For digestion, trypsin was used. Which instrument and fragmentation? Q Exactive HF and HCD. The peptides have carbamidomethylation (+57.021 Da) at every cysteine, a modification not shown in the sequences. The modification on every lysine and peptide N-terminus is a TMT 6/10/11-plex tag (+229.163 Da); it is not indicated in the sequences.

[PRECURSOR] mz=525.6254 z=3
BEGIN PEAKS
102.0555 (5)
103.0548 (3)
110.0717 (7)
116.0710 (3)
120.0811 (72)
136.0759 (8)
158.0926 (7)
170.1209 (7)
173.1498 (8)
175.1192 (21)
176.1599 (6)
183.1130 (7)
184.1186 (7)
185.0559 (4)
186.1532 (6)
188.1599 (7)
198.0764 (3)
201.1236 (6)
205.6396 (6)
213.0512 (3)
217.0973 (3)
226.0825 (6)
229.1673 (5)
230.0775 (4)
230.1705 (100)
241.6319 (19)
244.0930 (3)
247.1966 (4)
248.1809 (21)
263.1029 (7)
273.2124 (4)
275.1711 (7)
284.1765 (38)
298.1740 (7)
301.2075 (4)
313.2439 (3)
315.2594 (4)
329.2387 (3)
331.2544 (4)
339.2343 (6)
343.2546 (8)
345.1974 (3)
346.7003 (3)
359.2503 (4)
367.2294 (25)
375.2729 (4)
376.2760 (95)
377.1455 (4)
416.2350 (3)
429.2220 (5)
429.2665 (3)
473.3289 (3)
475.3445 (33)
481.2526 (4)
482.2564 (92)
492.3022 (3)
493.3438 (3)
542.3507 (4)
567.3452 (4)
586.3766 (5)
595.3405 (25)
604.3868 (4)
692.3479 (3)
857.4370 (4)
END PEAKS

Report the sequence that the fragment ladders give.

The precursor is at m/z 525.6254, its charge is 3+, and its neutral mass is 1573.854 Da.

Stepping through the y ions from the C-terminus, beginning from water plus a proton (19.018):
y1 376.2760: +357.2582 = K(+229.16)
y2 475.3445: +99.0685 = V
y3 604.3868: +129.0423 = E
Remainder from the last y ion to MH+: 970.47 = residues not identified by this step

Stepping through the b ions from the N-terminus, beginning from a proton (1.007):
b1 367.2294: +366.2221 = H with the terminal +229.16
b2 482.2564: +115.0270 = D
b3 595.3405: +113.0841 = L/I
b5 857.4370: +262.0965 = a gap (could be D + F, or M + M, in either order)

b 857.4370 plus y 604.3868 differs from the neutral mass plus two protons by 114.05 = N

Combined: HDL[gap 262.0965]NEVK. These steps give only the mass of each gap. Read L as L or I.

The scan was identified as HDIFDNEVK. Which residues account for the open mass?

FD weighs 262.095, for the gap of 262.0965.
Whole peptide: calculated 1573.851 Da, measured 1573.854.

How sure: 0.99
Marked peaks: {"imm. E": 102.0555, "imm. H": 110.0717, "imm. F": 120.0811, "b1++": 184.1186, "NE-H2O internal": 226.0825, "DN internal": 230.0775, "tag ion": 230.1705, "b2++": 241.6319, "NE internal": 244.0930, "FD internal": 263.1029, "b3++": 298.1740, "a1": 339.2343, "y1-NH3": 359.2503, "b1": 367.2294, "y1": 376.2760, "FDN internal": 377.1455, "b5++": 429.2220, "y2": 475.3445, "b2": 482.2564, "a3": 567.3452, "y3-H2O": 586.3766, "b3": 595.3405, "y3": 604.3868, "b5": 857.4370}